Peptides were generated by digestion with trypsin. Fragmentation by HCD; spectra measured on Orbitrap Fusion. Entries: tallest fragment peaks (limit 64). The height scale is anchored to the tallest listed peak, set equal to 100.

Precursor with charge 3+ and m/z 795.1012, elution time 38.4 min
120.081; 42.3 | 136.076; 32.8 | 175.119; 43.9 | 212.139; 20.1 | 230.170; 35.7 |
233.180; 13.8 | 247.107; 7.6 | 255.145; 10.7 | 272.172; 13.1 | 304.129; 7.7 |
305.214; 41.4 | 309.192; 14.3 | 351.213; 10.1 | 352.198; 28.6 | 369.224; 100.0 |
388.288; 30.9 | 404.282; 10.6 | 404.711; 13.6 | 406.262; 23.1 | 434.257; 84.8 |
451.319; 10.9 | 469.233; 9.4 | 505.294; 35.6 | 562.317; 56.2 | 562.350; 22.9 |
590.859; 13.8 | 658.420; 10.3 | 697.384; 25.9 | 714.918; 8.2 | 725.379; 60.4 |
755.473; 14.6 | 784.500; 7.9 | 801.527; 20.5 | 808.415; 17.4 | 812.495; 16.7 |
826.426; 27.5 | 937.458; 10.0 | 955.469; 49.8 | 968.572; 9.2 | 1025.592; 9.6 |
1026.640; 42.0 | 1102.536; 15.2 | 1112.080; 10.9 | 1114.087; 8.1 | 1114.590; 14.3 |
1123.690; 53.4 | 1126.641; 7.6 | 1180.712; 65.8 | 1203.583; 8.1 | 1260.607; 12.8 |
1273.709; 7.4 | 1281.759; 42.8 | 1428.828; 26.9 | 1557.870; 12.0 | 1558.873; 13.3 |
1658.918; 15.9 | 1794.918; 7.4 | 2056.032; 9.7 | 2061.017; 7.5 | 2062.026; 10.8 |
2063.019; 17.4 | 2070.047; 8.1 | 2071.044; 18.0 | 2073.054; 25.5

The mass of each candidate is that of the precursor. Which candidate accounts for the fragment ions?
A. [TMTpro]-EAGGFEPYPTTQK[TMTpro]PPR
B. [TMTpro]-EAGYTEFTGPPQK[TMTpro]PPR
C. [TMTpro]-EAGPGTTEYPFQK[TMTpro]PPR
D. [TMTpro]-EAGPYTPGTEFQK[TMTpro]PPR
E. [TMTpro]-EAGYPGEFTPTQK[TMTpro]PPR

B
Compare the matched b and y ions: 7 for A, 23 for B, 7 for C, 7 for D and 9 for E.

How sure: 0.99
Fragment matches: 120.08 -> imm F; 136.08 -> imm Y; 175.12 -> y1; 255.15 -> y2-NH3; 272.17 -> y2; 305.21 -> tag ion; 351.21 -> y3-H2O; 352.20 -> y3-NH3; 369.22 -> y3; 406.26 -> a1; 434.26 -> b1; 505.29 -> b2; 562.32 -> b3; 562.35 -> y7++; 590.86 -> y8++; 658.42 -> internal PQK[TMTpro]; 697.38 -> a4; 714.92 -> y10++; 725.38 -> b4; 755.47 -> internal PPQK[TMTpro]; 784.50 -> y4-NH3; 801.53 -> y4; 808.42 -> b5-H2O; 826.43 -> b5; 937.46 -> b6-H2O; 955.47 -> b6; 1026.64 -> y6; 1102.54 -> b7; 1123.69 -> y7; 1180.71 -> y8; 1203.58 -> b8; 1260.61 -> b9; 1281.76 -> y9; 1428.83 -> y10; 1557.87 -> y11; 1558.87 -> y11 isotope; 1658.92 -> y12